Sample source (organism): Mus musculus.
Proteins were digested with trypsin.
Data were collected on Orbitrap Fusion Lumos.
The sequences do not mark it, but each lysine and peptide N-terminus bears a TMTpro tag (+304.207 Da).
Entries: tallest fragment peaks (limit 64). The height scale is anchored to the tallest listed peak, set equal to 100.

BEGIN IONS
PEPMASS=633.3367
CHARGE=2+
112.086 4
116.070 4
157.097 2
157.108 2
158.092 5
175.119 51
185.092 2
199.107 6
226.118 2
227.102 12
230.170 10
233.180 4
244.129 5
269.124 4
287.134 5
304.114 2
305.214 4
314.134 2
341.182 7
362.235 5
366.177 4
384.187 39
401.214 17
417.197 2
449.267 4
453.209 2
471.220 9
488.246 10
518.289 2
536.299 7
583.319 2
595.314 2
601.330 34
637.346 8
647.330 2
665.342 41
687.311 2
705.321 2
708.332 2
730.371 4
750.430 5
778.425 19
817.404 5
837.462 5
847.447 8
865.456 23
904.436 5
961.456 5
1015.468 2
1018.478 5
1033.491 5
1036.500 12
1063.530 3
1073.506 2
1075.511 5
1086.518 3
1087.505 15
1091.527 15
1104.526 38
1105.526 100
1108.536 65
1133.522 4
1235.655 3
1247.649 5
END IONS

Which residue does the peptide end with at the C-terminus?
It is arginine (R).

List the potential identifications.
#1 GSSELSPER - almost certain

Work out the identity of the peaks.
- 112.086: imm. R-17
- 157.097: int SP-28
- 157.108: y1-18
- 158.092: y1-17
- 175.119: y1
- 185.092: int SP
- 199.107: int PE-28
- 227.102: int PE
- 287.134: y2-17
- 304.114: int SSE
- 305.214: intact tag
- 314.134: int SPE
- 362.235: b1
- 384.187: y3-17
- 401.214: y3
- 417.197: int SSEL
- 449.267: b2
- 471.220: y4-17
- 488.246: y4
- 518.289: b3-18
- 536.299: b3
- 583.319: y5-18
- 601.330: y5
- 637.346: a4
- 647.330: b4-18
- 665.342: b4
- 730.371: y6
- 750.430: a5
- 778.425: b5
- 817.404: y7
- 837.462: a6
- 847.447: b6-18
- 865.456: b6
- 904.436: y8